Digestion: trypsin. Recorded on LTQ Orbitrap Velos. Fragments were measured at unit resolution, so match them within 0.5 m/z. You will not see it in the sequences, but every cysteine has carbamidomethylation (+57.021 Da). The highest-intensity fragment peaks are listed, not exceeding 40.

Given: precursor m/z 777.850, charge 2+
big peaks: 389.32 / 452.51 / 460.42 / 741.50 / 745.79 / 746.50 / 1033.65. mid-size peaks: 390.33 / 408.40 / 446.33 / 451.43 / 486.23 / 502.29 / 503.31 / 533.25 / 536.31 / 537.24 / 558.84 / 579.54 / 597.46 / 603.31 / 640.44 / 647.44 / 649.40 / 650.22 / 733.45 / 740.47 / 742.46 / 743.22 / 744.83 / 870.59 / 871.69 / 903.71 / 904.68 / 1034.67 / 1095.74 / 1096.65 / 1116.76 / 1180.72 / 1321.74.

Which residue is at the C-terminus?
Lysine, K.

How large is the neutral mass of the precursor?
The value is 1553.685 Da, the product of (m/z − 1.00728) and 2.

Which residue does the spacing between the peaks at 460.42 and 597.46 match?
The gap is 137.04, which matches histidine (H), residue mass 137.06.

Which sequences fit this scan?
SSTVM(ox)YICHPESK [almost certain]

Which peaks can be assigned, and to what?
y4 460.42
y5 597.46
y7 870.59
y8 1033.65
y9 1180.72
y10^2 640.44
b9 1095.74
b11 1321.74
y7 iso1 871.69
y8 iso1 1034.67
b9 iso1 1096.65

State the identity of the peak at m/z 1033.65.
That's y8 at m/z 1033.65, in other words the last 8 residues (YICHPESK), charge 1+.